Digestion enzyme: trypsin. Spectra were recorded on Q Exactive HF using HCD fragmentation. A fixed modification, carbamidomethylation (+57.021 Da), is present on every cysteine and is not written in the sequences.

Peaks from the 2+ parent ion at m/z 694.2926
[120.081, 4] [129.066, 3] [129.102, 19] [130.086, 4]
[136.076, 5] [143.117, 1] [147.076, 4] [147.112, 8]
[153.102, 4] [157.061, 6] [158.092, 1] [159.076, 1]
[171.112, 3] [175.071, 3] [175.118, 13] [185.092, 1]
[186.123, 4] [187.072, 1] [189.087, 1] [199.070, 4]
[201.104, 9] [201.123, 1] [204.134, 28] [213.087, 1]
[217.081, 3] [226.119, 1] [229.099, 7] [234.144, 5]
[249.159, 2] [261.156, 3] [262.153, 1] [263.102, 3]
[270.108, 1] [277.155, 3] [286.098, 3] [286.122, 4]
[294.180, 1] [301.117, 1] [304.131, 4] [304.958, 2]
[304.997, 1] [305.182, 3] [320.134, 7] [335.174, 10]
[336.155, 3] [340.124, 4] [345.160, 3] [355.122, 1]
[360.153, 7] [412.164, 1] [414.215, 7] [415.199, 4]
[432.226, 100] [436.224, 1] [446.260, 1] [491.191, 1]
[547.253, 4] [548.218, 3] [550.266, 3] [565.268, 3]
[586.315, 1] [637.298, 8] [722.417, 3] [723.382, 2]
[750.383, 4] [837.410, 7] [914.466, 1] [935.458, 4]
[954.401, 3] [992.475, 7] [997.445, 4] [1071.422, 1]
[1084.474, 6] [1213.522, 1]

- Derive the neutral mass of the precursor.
  Result 1386.571 Da; calc: (m/z − 1.00728) × 2.

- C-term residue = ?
  Lysine [K].

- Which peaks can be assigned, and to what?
  147.11 [y1 +K], 234.14 [y2 +S], 305.18 [y3 +A], 436.22 [y4 +M], 550.27 [y5 +N], 637.30 [y6 +S], 750.38 [y7 +L], 837.41 [y8 +S], 997.45 [y9 +C], 1084.47 [y10 +S], 1213.52 [y11 +E], 175.07 [b2 +SS], 129.10 [y1-H2O], 130.09 [y1-NH3], 157.06 [b2-H2O], 147.08 [a2]

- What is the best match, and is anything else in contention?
  SSESCSLSNMASK (0.99)

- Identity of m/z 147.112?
  The annotation at m/z 147.112 is y1, which stands for the last residue (K), charge 1+.

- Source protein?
  Adenosine deaminase domain-containing protein 1 (Adad1, Q5SUE7), residues 82 to 94.